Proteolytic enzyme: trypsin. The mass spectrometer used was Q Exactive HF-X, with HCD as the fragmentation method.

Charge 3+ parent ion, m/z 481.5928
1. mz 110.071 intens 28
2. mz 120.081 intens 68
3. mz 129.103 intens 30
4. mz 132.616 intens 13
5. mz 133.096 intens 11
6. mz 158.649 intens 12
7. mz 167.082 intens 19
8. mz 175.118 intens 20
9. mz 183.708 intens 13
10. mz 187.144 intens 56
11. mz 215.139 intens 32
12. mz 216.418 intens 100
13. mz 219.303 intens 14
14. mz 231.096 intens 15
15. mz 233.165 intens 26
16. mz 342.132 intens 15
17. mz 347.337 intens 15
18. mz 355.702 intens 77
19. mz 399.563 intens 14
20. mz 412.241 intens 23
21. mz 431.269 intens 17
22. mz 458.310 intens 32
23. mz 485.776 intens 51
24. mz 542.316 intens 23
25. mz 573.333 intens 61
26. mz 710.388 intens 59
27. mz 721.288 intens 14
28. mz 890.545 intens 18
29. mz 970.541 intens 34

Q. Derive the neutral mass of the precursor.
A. The expression (m/z − 1.00728) × 3 evaluates to 1441.757 Da.

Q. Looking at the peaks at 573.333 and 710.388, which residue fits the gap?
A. Observed 137.055, residue mass 137.059, matched to histidine (H).

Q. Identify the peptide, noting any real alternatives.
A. EETIFLHDGLIR (high)

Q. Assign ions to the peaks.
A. 110.071 [H immonium] | 120.081 [F immonium] | 175.118 [y1] | 187.144 [int. TI-CO] | 215.139 [int. TI] | 231.096 [a2] | 342.132 [b3-H2O] | 355.702 [y6(2+)] | 412.241 [y7(2+)] | 458.310 [y4] | 485.776 [y8(2+)] | 542.316 [y9(2+)] | 573.333 [y5] | 710.388 [y6] | 970.541 [y8]

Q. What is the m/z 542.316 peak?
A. The ion y9(2+) gives the peak at m/z 542.316; it corresponds to the last 9 residues (IFLHDGLIR), charge 2+.

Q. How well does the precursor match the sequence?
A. The theoretical m/z is 481.5928, which gives an error of 0.0 ppm.

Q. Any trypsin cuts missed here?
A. It has none.